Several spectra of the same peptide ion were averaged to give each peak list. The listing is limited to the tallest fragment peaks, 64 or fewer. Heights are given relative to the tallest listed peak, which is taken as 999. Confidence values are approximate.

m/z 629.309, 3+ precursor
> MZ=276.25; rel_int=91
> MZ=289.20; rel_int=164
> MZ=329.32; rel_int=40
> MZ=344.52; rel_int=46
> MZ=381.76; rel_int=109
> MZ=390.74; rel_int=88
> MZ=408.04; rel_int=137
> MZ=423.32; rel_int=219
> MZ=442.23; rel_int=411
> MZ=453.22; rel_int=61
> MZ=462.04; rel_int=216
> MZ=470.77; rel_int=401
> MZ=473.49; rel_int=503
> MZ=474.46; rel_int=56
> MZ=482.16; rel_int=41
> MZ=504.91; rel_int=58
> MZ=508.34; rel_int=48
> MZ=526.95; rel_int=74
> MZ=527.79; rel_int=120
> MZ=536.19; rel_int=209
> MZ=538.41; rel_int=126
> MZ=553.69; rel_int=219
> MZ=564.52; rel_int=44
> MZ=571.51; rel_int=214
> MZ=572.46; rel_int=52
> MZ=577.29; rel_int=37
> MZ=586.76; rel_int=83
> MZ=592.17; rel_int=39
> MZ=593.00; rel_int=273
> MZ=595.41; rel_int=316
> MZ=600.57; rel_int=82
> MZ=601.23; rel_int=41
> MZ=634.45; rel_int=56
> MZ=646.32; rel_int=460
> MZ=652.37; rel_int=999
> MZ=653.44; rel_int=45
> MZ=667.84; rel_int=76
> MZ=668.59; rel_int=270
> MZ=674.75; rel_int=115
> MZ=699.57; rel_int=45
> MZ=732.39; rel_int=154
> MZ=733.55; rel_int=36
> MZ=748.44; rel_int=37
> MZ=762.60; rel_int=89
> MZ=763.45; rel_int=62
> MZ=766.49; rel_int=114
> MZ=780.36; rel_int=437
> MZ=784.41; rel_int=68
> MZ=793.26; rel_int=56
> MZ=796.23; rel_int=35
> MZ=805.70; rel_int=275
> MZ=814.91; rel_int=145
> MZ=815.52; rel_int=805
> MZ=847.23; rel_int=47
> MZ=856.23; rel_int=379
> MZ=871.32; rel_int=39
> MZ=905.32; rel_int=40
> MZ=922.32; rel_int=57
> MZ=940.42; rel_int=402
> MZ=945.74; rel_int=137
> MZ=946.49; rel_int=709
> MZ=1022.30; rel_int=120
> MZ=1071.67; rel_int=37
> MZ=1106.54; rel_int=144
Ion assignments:
276.25 y2
329.32 b1
381.76 y7-H2O^2
390.74 y7^2
423.32 y3
442.23 b2
470.77 y8^2
536.19 y9^2
538.41 y4
553.69 b7^2
577.29 y5-H2O
595.41 y5
634.45 y6-H2O
646.32 b9^2
652.37 y6
653.44 y6 isotope
668.59 b4
674.75 y11^2 or b10^2
732.39 b11^2
780.36 y7
815.52 b5
856.23 b13^2
940.42 y8
946.49 b6
1106.54 b7
Assignment: (tmt)-VIPEFMC(cam)QGGDFTR - firm
Theoretical neutral mass: 1884.9065 Da | Share of listed intensity explained: 65% | Protein's organism: Zea mays | Order not fixed by the main ion series: P3-E4

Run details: Biological source: Zea mays. Fragment ions were generated by CID. Expect fragment mass errors of up to 0.5 m/z.